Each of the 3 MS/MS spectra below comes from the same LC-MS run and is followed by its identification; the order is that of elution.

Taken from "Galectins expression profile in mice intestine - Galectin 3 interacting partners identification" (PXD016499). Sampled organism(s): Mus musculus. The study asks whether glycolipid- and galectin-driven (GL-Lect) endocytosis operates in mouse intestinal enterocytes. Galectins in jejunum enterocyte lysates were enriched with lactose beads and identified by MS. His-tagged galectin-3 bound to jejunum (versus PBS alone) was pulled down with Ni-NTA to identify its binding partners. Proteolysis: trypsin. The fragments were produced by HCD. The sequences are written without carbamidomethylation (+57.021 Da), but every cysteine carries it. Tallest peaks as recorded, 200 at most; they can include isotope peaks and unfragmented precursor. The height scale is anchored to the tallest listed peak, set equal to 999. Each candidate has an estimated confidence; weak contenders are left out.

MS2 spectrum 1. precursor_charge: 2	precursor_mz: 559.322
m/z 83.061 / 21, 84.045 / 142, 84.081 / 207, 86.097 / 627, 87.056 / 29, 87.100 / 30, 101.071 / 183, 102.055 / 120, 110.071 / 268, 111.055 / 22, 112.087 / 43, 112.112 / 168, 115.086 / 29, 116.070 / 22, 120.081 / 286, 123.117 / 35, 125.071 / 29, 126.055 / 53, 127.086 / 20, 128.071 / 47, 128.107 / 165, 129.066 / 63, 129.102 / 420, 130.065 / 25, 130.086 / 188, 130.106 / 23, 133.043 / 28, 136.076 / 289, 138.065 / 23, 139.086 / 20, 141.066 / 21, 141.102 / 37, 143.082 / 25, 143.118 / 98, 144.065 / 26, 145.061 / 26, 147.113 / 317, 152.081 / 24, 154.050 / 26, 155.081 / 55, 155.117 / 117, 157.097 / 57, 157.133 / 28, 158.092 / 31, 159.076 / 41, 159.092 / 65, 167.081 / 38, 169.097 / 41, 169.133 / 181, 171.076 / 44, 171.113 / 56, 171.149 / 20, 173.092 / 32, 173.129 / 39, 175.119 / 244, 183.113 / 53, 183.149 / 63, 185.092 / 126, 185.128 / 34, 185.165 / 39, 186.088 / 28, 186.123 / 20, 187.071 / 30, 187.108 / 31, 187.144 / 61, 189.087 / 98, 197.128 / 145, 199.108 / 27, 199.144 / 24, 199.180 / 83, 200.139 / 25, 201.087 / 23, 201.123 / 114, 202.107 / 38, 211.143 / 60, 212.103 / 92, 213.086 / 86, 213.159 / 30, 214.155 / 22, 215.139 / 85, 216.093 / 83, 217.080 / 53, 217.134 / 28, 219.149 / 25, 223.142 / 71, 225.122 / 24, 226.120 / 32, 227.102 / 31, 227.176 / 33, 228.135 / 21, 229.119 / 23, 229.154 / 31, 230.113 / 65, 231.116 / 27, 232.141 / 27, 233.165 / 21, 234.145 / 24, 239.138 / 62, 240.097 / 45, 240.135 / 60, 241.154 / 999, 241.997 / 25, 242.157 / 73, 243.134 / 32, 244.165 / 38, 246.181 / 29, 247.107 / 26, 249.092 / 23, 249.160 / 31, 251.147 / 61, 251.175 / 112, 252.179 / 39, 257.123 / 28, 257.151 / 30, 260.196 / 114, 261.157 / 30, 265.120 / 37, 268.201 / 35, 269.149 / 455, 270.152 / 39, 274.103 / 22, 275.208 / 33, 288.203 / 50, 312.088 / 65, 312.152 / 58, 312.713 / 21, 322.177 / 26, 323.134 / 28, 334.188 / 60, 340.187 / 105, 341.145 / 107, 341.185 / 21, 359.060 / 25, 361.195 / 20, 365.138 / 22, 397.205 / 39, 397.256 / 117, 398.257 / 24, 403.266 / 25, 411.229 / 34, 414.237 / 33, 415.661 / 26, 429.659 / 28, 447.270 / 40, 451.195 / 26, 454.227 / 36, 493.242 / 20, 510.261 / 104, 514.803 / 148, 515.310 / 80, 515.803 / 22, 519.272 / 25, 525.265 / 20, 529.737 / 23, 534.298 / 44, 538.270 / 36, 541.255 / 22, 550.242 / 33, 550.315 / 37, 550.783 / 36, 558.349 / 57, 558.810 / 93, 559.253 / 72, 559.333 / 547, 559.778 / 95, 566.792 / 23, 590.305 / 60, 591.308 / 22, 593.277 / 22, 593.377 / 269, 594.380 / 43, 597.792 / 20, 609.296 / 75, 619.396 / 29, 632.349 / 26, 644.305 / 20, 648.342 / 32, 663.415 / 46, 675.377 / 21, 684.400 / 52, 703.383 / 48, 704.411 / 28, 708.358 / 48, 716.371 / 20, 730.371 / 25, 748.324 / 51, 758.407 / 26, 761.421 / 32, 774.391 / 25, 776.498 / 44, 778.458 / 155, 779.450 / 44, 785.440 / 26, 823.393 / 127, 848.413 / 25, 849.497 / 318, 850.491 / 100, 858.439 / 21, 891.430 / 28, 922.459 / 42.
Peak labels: 84.045 -> immonium E-H2O, 84.081 -> immonium K-NH3, 86.097 -> immonium L/I, 87.100 -> immonium L/I M+1, 101.071 -> immonium Q, 102.055 -> immonium E, 110.071 -> immonium H, 128.071 -> a1, 129.102 -> y1-H2O, 130.086 -> y1-NH3, 130.106 -> y1-H2O M+1, 147.113 -> y1, 241.154 -> a2, 242.157 -> a2 M+1, 257.123 -> internal AGQ, 260.196 -> y2, 269.149 -> b2, 270.152 -> b2 M+1, 322.177 -> b3-H2O, 334.188 -> internal PVH, 340.187 -> b3, 397.205 -> b4, 397.256 -> y3, 398.257 -> y3 M+1, 447.270 -> internal PVHL, 525.265 -> b5, 550.315 -> precursor-H2O++, 593.377 -> y5, 594.380 -> y5 M+1, 703.383 -> b7-H2O, 704.411 -> y6-NH3, 778.458 -> y7, 849.497 -> y8, 858.439 -> b8
Candidate: (+26)-ELAGQPVHLK - probable

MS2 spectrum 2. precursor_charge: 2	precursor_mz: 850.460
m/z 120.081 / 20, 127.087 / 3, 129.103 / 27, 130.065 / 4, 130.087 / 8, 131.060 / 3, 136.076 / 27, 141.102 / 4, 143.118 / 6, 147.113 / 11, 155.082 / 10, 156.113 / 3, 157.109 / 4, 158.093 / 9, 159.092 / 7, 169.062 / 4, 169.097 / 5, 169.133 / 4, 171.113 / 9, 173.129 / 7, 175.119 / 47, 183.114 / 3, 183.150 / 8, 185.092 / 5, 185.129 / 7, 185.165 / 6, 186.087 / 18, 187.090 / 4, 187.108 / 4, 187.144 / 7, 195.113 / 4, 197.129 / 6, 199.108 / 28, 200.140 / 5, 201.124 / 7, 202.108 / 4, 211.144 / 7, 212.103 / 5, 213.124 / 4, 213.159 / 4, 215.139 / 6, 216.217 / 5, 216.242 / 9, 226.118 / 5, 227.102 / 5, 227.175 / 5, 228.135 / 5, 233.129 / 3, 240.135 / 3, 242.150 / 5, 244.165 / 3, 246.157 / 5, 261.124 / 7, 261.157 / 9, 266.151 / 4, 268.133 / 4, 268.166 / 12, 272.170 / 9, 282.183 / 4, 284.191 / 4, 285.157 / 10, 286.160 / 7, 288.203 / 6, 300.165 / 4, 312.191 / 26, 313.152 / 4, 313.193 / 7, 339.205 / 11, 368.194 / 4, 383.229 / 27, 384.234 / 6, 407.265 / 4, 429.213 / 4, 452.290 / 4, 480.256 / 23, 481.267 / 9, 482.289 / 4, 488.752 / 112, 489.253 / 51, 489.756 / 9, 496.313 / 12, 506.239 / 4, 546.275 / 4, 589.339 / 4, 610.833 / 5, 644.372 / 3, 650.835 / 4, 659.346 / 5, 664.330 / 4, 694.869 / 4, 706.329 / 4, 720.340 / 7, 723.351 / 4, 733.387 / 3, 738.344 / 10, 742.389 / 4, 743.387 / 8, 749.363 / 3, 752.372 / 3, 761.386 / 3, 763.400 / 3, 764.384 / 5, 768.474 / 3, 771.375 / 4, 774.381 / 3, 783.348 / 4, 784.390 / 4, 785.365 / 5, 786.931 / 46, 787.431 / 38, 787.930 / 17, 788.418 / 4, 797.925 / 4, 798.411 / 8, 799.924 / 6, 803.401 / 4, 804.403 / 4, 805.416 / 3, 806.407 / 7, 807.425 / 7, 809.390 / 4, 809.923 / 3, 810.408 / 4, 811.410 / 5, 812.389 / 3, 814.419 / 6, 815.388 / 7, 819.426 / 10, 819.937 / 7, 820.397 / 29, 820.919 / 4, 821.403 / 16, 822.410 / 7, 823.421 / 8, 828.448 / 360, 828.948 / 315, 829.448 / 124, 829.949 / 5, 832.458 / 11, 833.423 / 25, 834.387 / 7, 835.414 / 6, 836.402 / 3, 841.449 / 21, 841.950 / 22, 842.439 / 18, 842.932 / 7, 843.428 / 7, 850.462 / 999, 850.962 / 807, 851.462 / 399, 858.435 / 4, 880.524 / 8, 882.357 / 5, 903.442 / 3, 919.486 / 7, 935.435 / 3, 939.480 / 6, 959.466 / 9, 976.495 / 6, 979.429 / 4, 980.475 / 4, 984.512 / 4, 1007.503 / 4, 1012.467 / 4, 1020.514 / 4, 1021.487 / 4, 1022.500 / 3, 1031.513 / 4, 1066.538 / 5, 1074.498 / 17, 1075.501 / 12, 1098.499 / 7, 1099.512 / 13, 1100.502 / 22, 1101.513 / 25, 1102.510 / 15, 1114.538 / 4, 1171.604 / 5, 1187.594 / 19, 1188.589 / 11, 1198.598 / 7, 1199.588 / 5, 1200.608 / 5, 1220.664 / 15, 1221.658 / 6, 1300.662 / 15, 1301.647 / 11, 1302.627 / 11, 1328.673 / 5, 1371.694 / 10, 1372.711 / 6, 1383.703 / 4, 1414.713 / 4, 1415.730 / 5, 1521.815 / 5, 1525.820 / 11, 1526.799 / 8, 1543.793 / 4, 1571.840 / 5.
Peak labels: 136.076 -> immonium Y, 157.109 -> y1-H2O, 158.093 -> y1-NH3, 171.113 -> a2, 175.119 -> y1, 199.108 -> b2, 246.157 -> y2, 300.165 -> y3-NH3, 312.191 -> b3, 313.193 -> b3 M+1, 383.229 -> b4, 384.234 -> b4 M+1, 480.256 -> y4, 488.752 -> y8++, 489.253 -> y8++ M+1, 489.756 -> y8++ M+2, 496.313 -> b5, 610.833 -> b11++, 650.835 -> y11-NH3++, 659.346 -> y11++, 694.869 -> y12++, 763.400 -> b14++, 786.931 -> y14++, 787.431 -> y14++ M+1, 787.930 -> y14++ M+2, 820.397 -> y7, 821.403 -> y7 M+1, 822.410 -> y7 M+2, 841.449 -> precursor-H2O++, 841.950 -> precursor-H2O++ M+1, 850.462 -> precursor++, 850.962 -> precursor++ M+1, 851.462 -> precursor++ M+2, 880.524 -> b8, 959.466 -> y8-NH3, 976.495 -> y8, 1074.498 -> y9-NH3, 1075.501 -> y9-NH3 M+1, 1220.664 -> b11, 1221.658 -> b11 M+1, 1300.662 -> y11-NH3, 1371.694 -> y12-NH3
Candidate: (+26)-TALALLDRPNEYAAR - probable

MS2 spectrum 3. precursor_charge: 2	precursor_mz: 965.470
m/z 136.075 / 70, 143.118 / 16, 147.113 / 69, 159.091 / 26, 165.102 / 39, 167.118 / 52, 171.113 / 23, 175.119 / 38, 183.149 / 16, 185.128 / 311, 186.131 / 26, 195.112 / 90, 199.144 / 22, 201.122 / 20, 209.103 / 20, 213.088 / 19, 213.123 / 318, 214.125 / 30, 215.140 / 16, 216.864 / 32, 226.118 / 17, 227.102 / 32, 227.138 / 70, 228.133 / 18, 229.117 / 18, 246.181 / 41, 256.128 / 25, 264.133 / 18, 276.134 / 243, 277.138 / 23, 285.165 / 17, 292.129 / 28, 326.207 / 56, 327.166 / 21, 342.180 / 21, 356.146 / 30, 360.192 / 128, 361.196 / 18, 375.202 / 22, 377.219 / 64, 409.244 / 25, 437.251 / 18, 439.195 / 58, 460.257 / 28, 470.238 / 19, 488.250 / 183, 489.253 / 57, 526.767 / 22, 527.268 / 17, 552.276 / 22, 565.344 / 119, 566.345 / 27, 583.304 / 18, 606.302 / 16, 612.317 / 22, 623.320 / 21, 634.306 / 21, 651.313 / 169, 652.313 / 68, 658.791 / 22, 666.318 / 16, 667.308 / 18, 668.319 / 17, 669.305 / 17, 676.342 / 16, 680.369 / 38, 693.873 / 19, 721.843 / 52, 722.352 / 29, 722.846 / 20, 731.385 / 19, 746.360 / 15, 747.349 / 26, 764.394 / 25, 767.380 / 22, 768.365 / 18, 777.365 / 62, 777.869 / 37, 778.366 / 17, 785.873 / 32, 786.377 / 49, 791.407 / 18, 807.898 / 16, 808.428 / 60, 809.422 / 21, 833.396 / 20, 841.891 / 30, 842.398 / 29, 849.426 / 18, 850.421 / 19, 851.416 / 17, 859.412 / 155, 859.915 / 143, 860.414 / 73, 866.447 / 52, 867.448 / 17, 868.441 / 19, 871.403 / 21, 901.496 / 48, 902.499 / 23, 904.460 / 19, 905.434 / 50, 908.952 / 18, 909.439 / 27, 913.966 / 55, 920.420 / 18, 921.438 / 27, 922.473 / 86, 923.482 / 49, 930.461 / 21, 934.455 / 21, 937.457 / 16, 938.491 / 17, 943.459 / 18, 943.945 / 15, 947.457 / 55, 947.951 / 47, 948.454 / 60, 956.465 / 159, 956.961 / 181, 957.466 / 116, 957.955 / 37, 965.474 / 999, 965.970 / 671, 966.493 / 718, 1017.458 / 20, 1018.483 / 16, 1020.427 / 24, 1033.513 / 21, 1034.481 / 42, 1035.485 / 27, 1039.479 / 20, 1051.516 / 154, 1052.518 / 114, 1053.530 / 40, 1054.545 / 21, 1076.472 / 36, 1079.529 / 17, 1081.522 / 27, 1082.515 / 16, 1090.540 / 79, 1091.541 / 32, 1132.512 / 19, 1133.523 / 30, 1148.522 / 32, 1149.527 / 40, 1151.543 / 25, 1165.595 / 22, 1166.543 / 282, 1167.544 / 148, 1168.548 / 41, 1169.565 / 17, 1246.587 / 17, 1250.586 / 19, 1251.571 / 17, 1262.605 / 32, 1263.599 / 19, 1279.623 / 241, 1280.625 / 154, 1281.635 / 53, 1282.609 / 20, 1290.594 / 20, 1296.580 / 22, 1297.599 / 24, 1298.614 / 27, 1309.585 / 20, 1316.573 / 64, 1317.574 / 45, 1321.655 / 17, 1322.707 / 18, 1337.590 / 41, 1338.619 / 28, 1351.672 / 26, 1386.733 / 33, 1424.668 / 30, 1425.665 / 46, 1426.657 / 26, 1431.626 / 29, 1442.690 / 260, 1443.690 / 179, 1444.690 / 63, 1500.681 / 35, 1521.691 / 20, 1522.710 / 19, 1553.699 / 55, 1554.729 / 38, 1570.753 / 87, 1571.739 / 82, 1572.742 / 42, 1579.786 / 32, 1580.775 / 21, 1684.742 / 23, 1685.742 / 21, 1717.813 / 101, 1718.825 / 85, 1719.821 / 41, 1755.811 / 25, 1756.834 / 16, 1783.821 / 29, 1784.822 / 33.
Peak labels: 136.075 -> immonium Y, 147.113 -> y1, 185.128 -> a2, 186.131 -> a2 M+1, 195.112 -> b2-H2O, 201.122 -> internal ID-CO, 213.123 -> b2, 214.125 -> b2 M+1, 229.117 -> internal ID, 246.181 -> y2, 264.133 -> internal QY-CO, 276.134 -> internal FQ, 277.138 -> internal FQ M+1, 292.129 -> internal QY, 342.180 -> b3-H2O, 360.192 -> b3, 361.196 -> b3 M+1, 375.202 -> internal VFQ, 409.244 -> y3, 439.195 -> internal FQY, 460.257 -> a4, 470.238 -> b4-H2O, 488.250 -> b4, 489.253 -> b4 M+1, 552.276 -> internal FQYI, 565.344 -> y4, 566.345 -> y4 M+1, 623.320 -> a5, 651.313 -> b5, 652.313 -> b5 M+1, 680.369 -> y5, 721.843 -> y11++, 764.394 -> b6, 777.365 -> y12-NH3++, 777.869 -> y12-NH3++ M+1, 778.366 -> y12-NH3++ M+2, 785.873 -> y12++, 786.377 -> y12++ M+1, 791.407 -> y6-NH3, 808.428 -> y6, 859.412 -> y13++, 859.915 -> y13++ M+1, 860.414 -> y13++ M+2, 904.460 -> y7-H2O, 908.952 -> y14++, 922.473 -> y7, 923.482 -> y7 M+1, 956.465 -> precursor-H2O++, 956.961 -> precursor-H2O++ M+1, 957.466 -> precursor-H2O++ M+2, 965.474 -> precursor++, 965.970 -> precursor++ M+1, 1033.513 -> y8-H2O, 1034.481 -> y8-NH3, 1035.485 -> y8-NH3 M+1, 1051.516 -> y8, 1052.518 -> y8 M+1, 1053.530 -> y8 M+2, 1148.522 -> y9-H2O, 1149.527 -> y9-NH3, 1166.543 -> y9, 1167.544 -> y9 M+1, 1168.548 -> y9 M+2, 1262.605 -> y10-NH3, 1263.599 -> y10-NH3 M+1, 1279.623 -> y10, 1280.625 -> y10 M+1, 1281.635 -> y10 M+2, 1424.668 -> y11-H2O, 1425.665 -> y11-NH3, 1426.657 -> y11-NH3 M+1, 1442.690 -> y11, 1443.690 -> y11 M+1, 1444.690 -> y11 M+2, 1521.691 -> b12, 1570.753 -> y12, 1684.742 -> b13, 1685.742 -> b13 M+1, 1717.813 -> y13, 1718.825 -> y13 M+1, 1719.821 -> y13 M+2, 1783.821 -> b14, 1784.822 -> b14 M+1
Candidate: (ac)-AVFQYIDENQDRYVK - probable